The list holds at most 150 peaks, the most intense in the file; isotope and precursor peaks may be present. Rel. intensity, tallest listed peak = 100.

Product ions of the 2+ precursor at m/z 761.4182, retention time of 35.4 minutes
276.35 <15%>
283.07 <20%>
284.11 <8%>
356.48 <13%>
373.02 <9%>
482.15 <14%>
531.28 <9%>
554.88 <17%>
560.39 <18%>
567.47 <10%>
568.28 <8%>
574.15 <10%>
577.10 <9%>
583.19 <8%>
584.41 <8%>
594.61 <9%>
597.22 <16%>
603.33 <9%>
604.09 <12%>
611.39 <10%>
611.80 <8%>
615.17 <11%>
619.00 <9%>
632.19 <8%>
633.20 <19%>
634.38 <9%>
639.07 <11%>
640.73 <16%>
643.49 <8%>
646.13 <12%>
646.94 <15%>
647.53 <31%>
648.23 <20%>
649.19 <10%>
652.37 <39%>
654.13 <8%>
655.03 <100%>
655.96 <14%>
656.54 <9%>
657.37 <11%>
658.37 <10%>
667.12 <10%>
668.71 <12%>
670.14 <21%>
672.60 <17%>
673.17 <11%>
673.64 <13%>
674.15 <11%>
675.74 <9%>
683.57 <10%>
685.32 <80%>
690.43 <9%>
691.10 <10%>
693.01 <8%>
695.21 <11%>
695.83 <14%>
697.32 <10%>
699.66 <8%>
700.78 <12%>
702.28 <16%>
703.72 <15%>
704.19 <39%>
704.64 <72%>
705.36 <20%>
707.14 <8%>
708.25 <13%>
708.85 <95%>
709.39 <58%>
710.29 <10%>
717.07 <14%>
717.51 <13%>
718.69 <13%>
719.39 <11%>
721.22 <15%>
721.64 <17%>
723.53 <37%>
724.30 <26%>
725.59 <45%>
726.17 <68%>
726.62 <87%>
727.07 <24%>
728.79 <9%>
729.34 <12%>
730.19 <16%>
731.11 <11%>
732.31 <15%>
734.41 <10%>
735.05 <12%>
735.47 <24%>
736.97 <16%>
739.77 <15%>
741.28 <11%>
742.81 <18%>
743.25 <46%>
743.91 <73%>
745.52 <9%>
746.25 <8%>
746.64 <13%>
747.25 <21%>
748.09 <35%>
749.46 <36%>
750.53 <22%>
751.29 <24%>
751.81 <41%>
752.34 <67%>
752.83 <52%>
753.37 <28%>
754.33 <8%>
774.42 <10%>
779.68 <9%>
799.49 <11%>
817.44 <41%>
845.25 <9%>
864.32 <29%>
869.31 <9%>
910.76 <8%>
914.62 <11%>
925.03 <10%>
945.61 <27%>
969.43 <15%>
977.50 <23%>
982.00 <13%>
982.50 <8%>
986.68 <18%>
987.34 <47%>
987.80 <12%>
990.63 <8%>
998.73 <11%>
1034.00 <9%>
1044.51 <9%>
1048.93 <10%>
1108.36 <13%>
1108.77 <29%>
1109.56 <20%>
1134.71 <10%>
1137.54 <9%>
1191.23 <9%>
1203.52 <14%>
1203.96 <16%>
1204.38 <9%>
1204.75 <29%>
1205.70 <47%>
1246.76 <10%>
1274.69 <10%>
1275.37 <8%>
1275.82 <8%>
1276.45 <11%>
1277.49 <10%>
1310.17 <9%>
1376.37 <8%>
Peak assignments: y2 +EK = 276.35 | y5 +AAL = 531.28 | y8 +SQA = 817.44 | y9 +K = 945.61 | y10 +Y = 1108.77 | y12^2 +SI = 655.03 | y13^2 +V = 704.64 | b5 = 577.10 | b12 = 1246.76 | b3-H2O = 283.07 | b7-H2O = 774.42 | b10-H2O = 1044.51 | prec-H2O^2 = 752.34
Best match: NVSIYKSQAAALEK
Certainty: 99%
Modifications: none
Chemical formula: C67H112N18O22
Calculated monoisotopic mass: 1520.8199 Da
Precursor error: +1.3 ppm
Cleavages seen: 7 of 13
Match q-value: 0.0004
Order not shown by the fragments: S3-I4, S7-A9, A10-L12, E13-K14

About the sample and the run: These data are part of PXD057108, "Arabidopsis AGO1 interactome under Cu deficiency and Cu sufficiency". Sample species: Arabidopsis thaliana. The sample: strain: Col-0; material: seedlings; time: 12 days growth; extract: Strep-Tactin affinity purification of TST-AGO1 complexes. Proteins were cut into peptides with trypsin. Spectra were acquired by CID fragmentation; the instrument was Orbitrap Fusion. Fragments were measured at unit resolution, so match them within 0.5 m/z.